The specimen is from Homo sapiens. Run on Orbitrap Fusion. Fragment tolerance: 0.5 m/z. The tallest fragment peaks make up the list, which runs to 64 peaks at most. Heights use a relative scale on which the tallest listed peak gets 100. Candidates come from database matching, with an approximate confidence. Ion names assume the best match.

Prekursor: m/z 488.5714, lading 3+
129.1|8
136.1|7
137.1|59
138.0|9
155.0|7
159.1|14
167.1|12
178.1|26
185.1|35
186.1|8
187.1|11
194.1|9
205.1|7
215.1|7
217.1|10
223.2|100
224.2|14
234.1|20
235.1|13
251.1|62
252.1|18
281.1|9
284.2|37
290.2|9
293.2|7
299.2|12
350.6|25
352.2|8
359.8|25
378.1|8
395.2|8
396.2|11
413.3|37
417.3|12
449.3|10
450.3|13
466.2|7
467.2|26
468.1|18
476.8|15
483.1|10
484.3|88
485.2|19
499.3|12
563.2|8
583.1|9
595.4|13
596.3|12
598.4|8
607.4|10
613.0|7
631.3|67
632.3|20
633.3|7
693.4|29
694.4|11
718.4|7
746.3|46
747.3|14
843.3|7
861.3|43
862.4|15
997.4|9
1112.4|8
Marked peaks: 185.1 y1, 299.2 y2, 413.3 y3, 484.3 y4, 631.3 y5, 746.3 y6, 861.3 y7, 997.4 y8, 499.3 y8(2+), 1112.4 y9, 607.4 y10(2+), 251.1 b2, 352.2 b3, 467.2 b4, 718.4 b6, 359.8 b6(2+), 417.3 b7(2+), 583.1 b10(2+), 167.1 y1-H2O, 281.1 y2-H2O, 395.2 y3-H2O, 396.2 y3-NH3, 466.2 y4-H2O, 843.3 y7-H2O, 598.4 y10-H2O(2+), 449.3 b4-H2O, 350.6 b6-H2O(2+), 223.2 a2, 485.2 y4 isotope, 632.3 y5 isotope, 747.3 y6 isotope, 862.4 y7 isotope
Peptide matches:
- HITDK[Label:13C(6)15N(2)]DDFANNR[Label:13C(6)15N(4)], near certain
Formula: C48[13C]12H92N14[15N]6O22; Calculated monoisotopic mass: 1462.6920 Da; Intensity explained: 63%; Bond coverage: 10 of 11; From protein: Calpain-7 (CAPN7, Q9Y6W3); Location: 592-603; Protein's organism: Homo sapiens; Neutral mass: 1462.692 Da